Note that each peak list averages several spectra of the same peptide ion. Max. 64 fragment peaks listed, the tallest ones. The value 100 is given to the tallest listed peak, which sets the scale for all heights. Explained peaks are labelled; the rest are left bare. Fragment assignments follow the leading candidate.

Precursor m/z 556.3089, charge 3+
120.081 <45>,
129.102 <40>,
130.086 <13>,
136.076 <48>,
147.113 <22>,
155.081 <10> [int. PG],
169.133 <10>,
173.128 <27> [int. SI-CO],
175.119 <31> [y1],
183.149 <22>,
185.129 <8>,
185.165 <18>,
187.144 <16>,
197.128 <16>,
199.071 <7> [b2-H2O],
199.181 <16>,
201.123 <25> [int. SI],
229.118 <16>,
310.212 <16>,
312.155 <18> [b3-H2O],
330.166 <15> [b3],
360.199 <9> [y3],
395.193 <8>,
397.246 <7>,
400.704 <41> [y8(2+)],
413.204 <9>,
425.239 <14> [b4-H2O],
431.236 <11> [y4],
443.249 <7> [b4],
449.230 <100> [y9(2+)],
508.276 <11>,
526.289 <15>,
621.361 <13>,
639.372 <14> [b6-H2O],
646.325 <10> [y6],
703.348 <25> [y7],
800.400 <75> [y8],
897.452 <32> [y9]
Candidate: ESILLTIPPGSQAGQR
How sure: 0.99
Not ruled out: none found
Mods: none
Chemical formula: C72H123N21O24
Protein match: Curved DNA-binding protein (cbpA, P36659)
Position in protein: 235-250
Order not shown by the fragments: E1-I3, L5-I7, S11-Q12, G14-Q15

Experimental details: Source organism: Escherichia coli. Fragmentation was done with HCD.